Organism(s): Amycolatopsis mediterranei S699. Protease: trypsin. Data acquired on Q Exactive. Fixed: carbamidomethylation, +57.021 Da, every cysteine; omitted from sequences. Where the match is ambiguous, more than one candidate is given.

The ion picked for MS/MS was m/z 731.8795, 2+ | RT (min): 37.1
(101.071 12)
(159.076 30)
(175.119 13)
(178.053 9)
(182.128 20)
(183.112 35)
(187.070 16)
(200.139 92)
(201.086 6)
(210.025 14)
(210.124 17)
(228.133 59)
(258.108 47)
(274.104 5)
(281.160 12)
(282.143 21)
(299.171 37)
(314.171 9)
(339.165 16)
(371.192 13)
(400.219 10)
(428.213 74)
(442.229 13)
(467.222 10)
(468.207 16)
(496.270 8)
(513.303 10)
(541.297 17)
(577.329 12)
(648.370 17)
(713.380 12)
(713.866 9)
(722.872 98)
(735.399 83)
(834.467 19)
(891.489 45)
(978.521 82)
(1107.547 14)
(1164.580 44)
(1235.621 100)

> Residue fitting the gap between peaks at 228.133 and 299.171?
The gap is 71.038, which matches alanine (A), residue mass 71.037.

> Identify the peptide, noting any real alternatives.
* QVAGESGVSASTLTR [confident]

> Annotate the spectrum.
y1 (175.119), y5 (577.329), y6 (648.370), y7 (735.399), y8 (834.467), y9 (891.489), y10 (978.521), y12 (1164.580), y13 (1235.621), b2 (228.133), b3 (299.171), b2-18 (210.124), b3-18 (281.160), b3-17 (282.143), b4-17 (339.165), b5-18 (467.222), b5-17 (468.207), a1 (101.071), a2 (200.139), p-18^2+ (722.872), internal-SA (159.076), internal-GE (187.070), internal-AGE (258.108), internal-GES (274.104)

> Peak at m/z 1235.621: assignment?
Assignment for m/z 1235.621: y13, i.e. the last 13 residues (AGESGVSASTLTR), charge 1+.

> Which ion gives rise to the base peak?
Identity of m/z 1235.621: y13 - the last 13 residues (AGESGVSASTLTR), charge 1+.

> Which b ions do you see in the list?
b2 and b3.

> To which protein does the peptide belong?
XRE family transcriptional regulator (RAM_10885, A0A9R0NU28), residues 29 to 43.